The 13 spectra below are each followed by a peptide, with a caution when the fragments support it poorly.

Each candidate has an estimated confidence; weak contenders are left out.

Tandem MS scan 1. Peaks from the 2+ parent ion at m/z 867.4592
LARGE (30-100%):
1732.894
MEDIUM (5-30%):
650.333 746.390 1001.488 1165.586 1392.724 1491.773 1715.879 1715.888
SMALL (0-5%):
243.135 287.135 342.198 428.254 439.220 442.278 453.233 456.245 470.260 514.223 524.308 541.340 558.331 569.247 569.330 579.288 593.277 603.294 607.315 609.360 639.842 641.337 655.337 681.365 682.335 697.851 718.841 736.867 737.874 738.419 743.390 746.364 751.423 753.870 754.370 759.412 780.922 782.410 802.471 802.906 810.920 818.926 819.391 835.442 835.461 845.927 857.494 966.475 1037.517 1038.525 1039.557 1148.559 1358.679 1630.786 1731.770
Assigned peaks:
579.29,y4
650.33,y5 +A
835.44,y6 +K(cam)
966.48,y7 +M
1037.52,y8 +A
1165.59,y9 +Q
639.84,y10(2+) +L
1392.72,y11 +N
1491.77,y12 +V
746.39,y12(2+)
810.92,y13(2+) +E
243.14,b2 +LE
342.20,b3 +V
456.25,b4 +N
569.33,b5 +L
287.14,y2-17
1148.56,y9-17
737.87,y12-17(2+)
439.22,b4-17
1038.53,y8 13C
Candidates, best first:
- LEVNLQAMK(cam)AQFER [70%]

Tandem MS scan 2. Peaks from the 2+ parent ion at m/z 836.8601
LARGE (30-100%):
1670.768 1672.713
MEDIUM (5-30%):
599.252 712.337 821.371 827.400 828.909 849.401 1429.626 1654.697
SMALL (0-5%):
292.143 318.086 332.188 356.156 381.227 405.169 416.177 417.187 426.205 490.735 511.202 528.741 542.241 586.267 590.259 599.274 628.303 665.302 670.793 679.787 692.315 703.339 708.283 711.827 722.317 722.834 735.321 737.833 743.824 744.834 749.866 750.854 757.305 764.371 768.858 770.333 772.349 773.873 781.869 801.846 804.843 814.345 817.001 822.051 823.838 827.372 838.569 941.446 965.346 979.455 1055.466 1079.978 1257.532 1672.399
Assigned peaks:
405.17,y3 +DDR
599.25,y4 +H(cam)
712.34,y5 +L
827.37,y6 +D
1055.47,y8 +DL
1257.53,y10 +SD
679.79,y11(2+) +T
1429.63,y12 +A
743.82,y13(2+) +G
416.18,b5
670.79,y11-18(2+)
735.32,y13-17(2+)
1672.71,precursor
Candidates, best first:
- ADGATSDDLDLH(cam)DDR [40%]

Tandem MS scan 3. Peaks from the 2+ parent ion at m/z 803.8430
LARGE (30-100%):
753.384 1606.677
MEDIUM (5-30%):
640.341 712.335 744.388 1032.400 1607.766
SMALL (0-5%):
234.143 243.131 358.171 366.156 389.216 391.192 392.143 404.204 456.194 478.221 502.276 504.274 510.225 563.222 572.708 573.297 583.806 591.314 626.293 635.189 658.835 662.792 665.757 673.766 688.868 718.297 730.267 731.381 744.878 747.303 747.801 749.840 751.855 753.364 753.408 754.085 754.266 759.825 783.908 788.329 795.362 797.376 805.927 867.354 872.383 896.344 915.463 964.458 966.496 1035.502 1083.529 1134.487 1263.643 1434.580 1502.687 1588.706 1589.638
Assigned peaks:
391.19,y3 +TDR
478.22,y4 +S
712.34,y6 +PH
872.38,y7 +C(cam)
1032.40,y8 +C(cam)
673.77,y10(2+) +QE(cam)
747.30,y11(2+) +F
389.22,b3 +LFQ
718.30,b5-17
1606.68,precursor
747.80,y11(2+) 13C
Candidates, best first:
- LFQE(cam)C(cam)C(cam)PHSTDR [40%]

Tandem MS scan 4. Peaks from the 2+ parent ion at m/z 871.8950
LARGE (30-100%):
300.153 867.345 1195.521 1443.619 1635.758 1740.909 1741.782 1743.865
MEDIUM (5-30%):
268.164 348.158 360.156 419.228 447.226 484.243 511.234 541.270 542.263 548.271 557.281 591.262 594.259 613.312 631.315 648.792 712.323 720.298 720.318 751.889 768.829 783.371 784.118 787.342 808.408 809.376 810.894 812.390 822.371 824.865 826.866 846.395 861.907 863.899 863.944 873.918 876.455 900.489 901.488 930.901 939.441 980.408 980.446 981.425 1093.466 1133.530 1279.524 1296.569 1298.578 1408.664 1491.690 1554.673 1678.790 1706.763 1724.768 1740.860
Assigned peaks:
591.26,y4
720.30,y5 +E
867.35,y6 +M(ox)
980.41,y7 +L
1195.52,y9 +TN
1296.57,y10 +T
648.79,y10(2+)
1443.62,y11 +F
822.37,y13(2+) +AE
300.15,b3 +VAE
447.23,b4 +F
548.27,b5 +T
876.46,b8 +TNL
1279.52,y10-17
1554.67,y12-18
631.32,b6-18
419.23,a4
348.16,internal-AEF
Candidates, best first:
- VAEFTTNLM(ox)EE(cam)EEK [25%]
- VAEFTTNLM(ox)EEE(cam)EK [25%]
- VAEFTTNLM(ox)EEEE(cam)K [20%]
Positional isomers that this scan does not fully resolve.

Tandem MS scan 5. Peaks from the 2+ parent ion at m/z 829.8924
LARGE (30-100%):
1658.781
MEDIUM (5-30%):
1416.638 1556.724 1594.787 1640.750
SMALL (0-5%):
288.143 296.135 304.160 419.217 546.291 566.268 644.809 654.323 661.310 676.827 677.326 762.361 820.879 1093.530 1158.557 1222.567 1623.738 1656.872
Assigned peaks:
304.16,y2 +ER
546.29,y4 +LE
661.31,y5 +D
762.36,y6 +T
1093.53,y9 +AM(ox)I
1222.57,y10 +E
1416.64,y11 +H(cam)
566.27,b4
1158.56,y10-64
419.22,b3-18
820.88,precursor-18(2+)
1658.78,precursor
Candidates, best first:
- NKH(cam)EAM(ox)ITDLEER [70%]

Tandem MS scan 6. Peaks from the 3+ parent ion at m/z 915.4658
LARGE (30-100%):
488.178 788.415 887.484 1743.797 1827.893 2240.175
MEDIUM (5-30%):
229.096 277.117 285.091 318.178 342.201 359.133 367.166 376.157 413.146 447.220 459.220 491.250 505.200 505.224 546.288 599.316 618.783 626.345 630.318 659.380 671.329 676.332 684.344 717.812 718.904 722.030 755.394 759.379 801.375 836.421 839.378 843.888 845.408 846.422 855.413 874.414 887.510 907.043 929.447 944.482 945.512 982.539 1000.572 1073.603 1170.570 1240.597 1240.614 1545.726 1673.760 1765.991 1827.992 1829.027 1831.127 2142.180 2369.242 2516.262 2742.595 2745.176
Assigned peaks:
318.18,y3 +NGK
447.22,y4 +E
546.29,y5 +V
659.38,y6 +L
788.42,y7 +E
887.48,y8 +V
1000.57,y9 +I
2240.18,y21
2369.24,y22 +E
2516.26,y23 +F
229.10,b2 +(cam)-NG
376.16,b3 +F
505.20,b4 +E
1673.76,b15
929.45,b17(2+) +AI
982.54,y9-18
359.13,b3-17
488.18,b4-17
855.41,b8-18
671.33,b12-17(2+)
277.12,internal-FE
342.20,internal-IVE
Candidates, best first:
- (cam)-NGFEPASLKEEVGEEAIVELVENGK [30%]

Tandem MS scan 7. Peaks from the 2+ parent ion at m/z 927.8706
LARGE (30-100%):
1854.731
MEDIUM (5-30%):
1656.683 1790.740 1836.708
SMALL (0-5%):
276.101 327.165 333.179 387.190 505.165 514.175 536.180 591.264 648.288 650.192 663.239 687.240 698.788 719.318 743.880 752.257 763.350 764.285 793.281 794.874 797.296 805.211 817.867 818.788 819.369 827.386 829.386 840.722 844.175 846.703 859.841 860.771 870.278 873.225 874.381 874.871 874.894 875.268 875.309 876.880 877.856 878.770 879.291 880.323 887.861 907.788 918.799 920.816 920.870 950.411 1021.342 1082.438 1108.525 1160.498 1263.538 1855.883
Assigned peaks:
591.26,y5
763.35,y7 +TA
1263.54,y11
276.10,b2 +M(ox)Q
505.17,b4 +ND
663.24,b6 +SA
387.19,y3-18
874.38,y8-18
1854.73,precursor
Candidates, best first:
- M(ox)QNDSAE(cam)NETAEGEEK [15%]
- M(ox)QNDSAENETAEGEE(cam)K [15%]
Positional isomers that this scan does not fully resolve.

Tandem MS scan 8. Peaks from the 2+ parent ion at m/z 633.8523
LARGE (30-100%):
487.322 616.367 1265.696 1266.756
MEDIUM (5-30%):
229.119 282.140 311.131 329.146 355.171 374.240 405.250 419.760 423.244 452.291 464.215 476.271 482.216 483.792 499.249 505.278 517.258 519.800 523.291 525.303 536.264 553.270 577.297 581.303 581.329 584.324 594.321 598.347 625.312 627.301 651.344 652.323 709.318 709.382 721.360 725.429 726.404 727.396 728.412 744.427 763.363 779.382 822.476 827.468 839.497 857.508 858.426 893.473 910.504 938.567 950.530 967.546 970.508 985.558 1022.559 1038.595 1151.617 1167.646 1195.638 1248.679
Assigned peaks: none made
Candidates, best first: no reliable match

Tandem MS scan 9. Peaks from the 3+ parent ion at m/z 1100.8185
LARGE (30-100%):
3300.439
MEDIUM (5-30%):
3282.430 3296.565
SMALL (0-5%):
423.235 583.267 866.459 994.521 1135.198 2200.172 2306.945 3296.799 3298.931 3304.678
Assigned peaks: none made
Candidates, best first: unknown

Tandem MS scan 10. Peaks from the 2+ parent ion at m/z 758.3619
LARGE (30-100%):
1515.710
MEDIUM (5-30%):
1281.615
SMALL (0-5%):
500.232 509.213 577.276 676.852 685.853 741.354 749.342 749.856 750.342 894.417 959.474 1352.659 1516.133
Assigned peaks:
509.21,y4
959.47,y8
577.28,y9(2+) +H(cam)
1281.62,y11 +AG
1352.66,y12 +A
894.42,b8
741.35,y6-18
749.34,precursor-18(2+)
749.86,precursor-17(2+)
1515.71,precursor
Candidates, best first:
- YAAGH(cam)TVHLSSC(cam)R [70%]

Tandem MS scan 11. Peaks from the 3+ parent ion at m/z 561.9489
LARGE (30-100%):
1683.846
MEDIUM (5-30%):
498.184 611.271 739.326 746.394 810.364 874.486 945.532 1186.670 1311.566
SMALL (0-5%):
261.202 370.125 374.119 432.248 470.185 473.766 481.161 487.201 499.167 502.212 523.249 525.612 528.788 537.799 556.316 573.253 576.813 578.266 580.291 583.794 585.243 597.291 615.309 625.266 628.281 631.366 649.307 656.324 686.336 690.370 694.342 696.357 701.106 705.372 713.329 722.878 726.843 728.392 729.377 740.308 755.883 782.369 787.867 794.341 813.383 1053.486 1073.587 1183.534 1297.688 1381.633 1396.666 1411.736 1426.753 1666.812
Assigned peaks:
631.37,y5
746.39,y6 +D
874.49,y7 +K
945.53,y8 +A
1073.59,y9 +Q
1186.67,y10 +L
1297.69,y11 +E(-h2o)
1426.75,y12 +E
498.18,b4
611.27,b5 +L
739.33,b6 +Q
810.36,b7 +A
1053.49,b9 +KD
1311.57,b11 +EE
728.39,y6-18
528.79,y9-17(2+)
370.13,b3-17
481.16,b4-17
782.37,a7
1683.85,precursor
374.12,internal-DEE
487.20,internal-DEEL
502.21,internal-KDEE
Candidates, best first:
- QEEE(-h2o)LQAKDEELLK [60%]
- QE(-h2o)EELQAKDEELLK [25%]
Positional isomers that this scan does not fully resolve.

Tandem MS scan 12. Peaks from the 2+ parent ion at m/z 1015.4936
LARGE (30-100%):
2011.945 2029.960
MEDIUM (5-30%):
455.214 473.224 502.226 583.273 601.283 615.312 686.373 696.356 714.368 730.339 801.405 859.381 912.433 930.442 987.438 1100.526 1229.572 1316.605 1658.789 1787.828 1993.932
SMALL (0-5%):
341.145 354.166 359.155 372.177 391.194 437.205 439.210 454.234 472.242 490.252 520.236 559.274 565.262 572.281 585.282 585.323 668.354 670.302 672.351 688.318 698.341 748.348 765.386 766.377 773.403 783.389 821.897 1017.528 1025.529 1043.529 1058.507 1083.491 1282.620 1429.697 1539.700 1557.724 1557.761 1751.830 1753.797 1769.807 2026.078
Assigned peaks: none made
Candidates, best first: unknown

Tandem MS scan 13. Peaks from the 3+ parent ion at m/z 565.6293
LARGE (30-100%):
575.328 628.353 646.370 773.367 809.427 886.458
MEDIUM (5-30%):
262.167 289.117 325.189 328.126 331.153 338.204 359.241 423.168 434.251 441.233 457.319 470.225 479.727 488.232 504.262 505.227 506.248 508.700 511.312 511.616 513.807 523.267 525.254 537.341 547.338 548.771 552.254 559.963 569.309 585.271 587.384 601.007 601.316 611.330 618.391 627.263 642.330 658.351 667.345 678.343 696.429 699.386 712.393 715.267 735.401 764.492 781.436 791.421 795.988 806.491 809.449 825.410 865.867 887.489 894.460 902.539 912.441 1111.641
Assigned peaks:
488.23,y4
601.32,y5 +L
658.35,y6 +G
773.37,y7 +D
886.46,y8 +I
525.25,y9(2+) +Y
575.33,b5
646.37,b6 +A
809.43,b7 +Y
470.23,y4-18
331.15,b3-18
628.35,b6-18
791.42,b7-18
781.44,a7
559.96,precursor-17(3+)
325.19,internal-PNI
Candidates, best first:
- HPNILAYIDGLET(-h2o)EK [45%]
- HPNILAYIDGLE(-h2o)TEK [20%]
- HPNILAYIDGLETE(-h2o)K [20%]
Positional isomers that this scan does not fully resolve.

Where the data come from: Species sampled: Mus musculus. Proteins interacting with YBX1 were immunoprecipitated from total lysate of mouse bone marrow myeloma cells using a YBX1 antibody and identified by mass spectrometry. Recorded for this sample: material: bone marrow myeloma cells; treatment: immunoprecipitation with anti-YBX1 antibody; extract: YBX1 immunoprecipitate, in-gel trypsin digest. Enzymatic digestion was performed using trypsin. Tandem mass spectra were obtained on Q Exactive HF by means of CID fragmentation.